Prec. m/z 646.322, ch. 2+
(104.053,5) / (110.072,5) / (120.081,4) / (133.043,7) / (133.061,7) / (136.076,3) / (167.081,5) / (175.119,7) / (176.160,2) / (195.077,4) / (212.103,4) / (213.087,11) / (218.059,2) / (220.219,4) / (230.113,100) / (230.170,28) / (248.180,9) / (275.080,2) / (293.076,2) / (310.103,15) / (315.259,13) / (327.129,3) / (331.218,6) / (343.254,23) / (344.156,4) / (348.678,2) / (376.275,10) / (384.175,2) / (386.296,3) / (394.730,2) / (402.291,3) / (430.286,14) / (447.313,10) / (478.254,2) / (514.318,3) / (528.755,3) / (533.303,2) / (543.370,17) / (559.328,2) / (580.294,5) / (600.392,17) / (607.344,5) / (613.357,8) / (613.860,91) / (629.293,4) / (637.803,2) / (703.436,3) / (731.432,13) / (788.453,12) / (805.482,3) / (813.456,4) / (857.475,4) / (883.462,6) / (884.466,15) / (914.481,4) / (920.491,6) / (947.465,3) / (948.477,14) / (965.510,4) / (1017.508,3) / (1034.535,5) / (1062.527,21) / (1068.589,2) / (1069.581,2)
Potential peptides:
1. [TMT6plex]-TVIGMGC[Carbamidomethyl]NPN	very strong
Elemental formula: C50[13C]4H91N14[15N]O17S2; Monoisotopic mass: 1290.6263 Da; Matched intensity: 50%; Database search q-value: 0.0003; Source protein: D-galactarate dehydratase (DQK91_14340, A0A6P1ZDD1); Protein positions: 66-75; Organism: Oceanidesulfovibrio marinus
Fragment annotation:
104.053  imm M
133.043  imm C(cam)
133.061  y1
212.103  y2-H2O
213.087  y2-NH3
218.059  int GC[Carbamidomethyl]
230.113  y2
230.170  cleaved tag
275.080  int C[Carbamidomethyl]N
327.129  y3-NH3
331.218  b1
344.156  y3
402.291  a2
430.286  b2
543.370  b3
600.392  b4
637.803  prec-NH3^2
703.436  a5
731.432  b5
788.453  b6
920.491  a7
948.477  b7
1034.535  a8
1062.527  b8

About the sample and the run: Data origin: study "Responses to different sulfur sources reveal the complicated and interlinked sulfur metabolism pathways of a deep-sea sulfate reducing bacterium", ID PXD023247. The biological source of the sample is Oceanidesulfovibrio marinus. The sample: run type: fraction series; strain: CS1; material: cells. Digest: trypsin. MS instrument: Q Exactive Plus | fragmentation: HCD.